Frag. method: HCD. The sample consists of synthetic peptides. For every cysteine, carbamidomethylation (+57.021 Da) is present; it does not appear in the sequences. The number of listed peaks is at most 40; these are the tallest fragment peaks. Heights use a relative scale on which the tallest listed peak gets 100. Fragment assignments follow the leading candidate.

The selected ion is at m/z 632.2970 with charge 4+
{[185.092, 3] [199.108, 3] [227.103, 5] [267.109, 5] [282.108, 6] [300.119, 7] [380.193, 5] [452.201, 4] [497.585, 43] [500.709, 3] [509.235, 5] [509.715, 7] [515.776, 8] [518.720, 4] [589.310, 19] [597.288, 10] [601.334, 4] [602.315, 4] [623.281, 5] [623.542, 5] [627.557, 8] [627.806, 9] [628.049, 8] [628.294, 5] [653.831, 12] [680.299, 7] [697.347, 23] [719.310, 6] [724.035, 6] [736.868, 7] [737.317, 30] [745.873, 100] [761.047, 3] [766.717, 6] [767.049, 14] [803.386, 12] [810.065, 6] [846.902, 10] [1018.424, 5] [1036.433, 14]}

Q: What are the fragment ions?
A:
m/z 515.776: y9++
m/z 589.310: y10++ +F
m/z 653.831: y11++ +E
m/z 697.347: y12++ +S
m/z 745.873: y13++ +P
m/z 497.585: y13+++
m/z 803.386: y14++ +D
m/z 846.902: y15++ +S
m/z 597.288: y16+++ +P
m/z 267.109: b2 +EH
m/z 380.193: b3 +I
m/z 509.235: b4 +E
m/z 623.281: b6 +GG
m/z 680.299: b7 +G
m/z 737.317: b8 +G
m/z 1036.433: b11 +PSD
m/z 518.720: b11++
m/z 736.868: y13-H2O++
m/z 719.310: b8-H2O
m/z 452.201: b10-H2O++
m/z 1018.424: b11-H2O
m/z 509.715: b11-H2O++
m/z 185.092: int. PS
m/z 282.108: int. PSD-H2O
m/z 300.119: int. PSD

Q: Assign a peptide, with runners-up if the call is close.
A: EHIEGGGGPSDPSEFGTEFRAPPR
Est. probability: 99%